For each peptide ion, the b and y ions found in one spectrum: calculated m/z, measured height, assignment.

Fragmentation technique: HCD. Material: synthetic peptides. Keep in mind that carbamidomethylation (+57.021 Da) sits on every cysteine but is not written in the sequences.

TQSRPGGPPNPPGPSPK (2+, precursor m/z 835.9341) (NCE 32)
147.113 32 y1
230.114 64 b2
244.166 258 y2
391.201 64 b8^2+
428.250 64 y4
473.247 193 b4
485.272 64 y5
496.749 32 b10^2+
545.275 32 b11^2+
582.325 226 y6
679.377 999 y7
684.342 97 b7
721.381 32 y15^2+
987.526 64 y10
992.491 774 b10
1089.544 97 b11
1198.621 161 y13
1243.618 129 b13
1427.703 129 b15

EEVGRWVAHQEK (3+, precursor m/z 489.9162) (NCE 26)
147.113 90 y1
259.092 150 b2
271.140 140 y4^2+
276.155 40 y2
306.659 120 y5^2+
404.214 230 y3
449.233 20 y7^2+
527.283 40 y8^2+
532.767 60 b9^2+
541.273 340 y4
555.794 879 y9^2+
571.283 10 b5
605.328 999 y10^2+
612.310 589 y5
661.318 210 b11^2+
669.849 150 y11^2+
711.378 90 y6
757.363 30 b6
856.431 20 b7
897.458 20 y7
927.468 20 b8

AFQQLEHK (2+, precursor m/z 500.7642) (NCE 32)
147.113 419 y1
219.113 644 b2
284.172 935 y2
347.171 204 b3
391.711 247 y6^2+
413.214 333 y3
427.711 161 b7^2+
465.246 795 y7^2+
475.230 86 b4
526.298 537 y4
588.314 43 b5
654.357 763 y5
717.357 32 b6
782.416 999 y6
854.416 86 b7
929.484 86 y7